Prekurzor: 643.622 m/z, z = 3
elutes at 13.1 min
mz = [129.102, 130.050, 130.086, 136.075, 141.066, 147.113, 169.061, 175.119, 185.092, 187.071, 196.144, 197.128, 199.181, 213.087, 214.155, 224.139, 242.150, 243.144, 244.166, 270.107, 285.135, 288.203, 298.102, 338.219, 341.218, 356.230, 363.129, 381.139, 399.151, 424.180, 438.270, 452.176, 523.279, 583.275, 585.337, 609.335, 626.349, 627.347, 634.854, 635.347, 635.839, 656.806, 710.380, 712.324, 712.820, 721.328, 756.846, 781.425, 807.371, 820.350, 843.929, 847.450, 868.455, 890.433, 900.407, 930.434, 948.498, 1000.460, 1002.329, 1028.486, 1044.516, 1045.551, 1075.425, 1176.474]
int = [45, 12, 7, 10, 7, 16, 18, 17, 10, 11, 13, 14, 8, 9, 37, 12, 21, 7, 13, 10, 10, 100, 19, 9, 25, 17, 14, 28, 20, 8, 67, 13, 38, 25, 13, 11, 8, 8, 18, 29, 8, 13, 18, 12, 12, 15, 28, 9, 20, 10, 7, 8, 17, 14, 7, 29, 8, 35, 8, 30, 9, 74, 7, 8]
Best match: EGETAEFHC[Carbamidomethyl]SATGNPPPK
Confidence: very strong
Mods: carbamidomethylation on C9
Measured neutral mass: 1927.844 Da
Stretches of unproven order: G13-N14
Explained peaks: y1 147.11, y2 244.17, y3 341.22, y4 438.27, y6 609.34, y7 710.38, y8 781.43, y9 868.46, y10 1028.49, y11(2+) 583.28, y12(2+) 656.81, y13(2+) 721.33, y14(2+) 756.85, y15(2+) 807.37, y17(2+) 900.41, b2 187.07, y1-H2O 129.10, y1-NH3 130.09, y13-H2O(2+) 712.32, y13-NH3(2+) 712.82, b2-H2O 169.06, b3-H2O 298.10, b4-H2O 399.15

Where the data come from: Proteins were proteolysed with trypsin. Fragmentation type: HCD.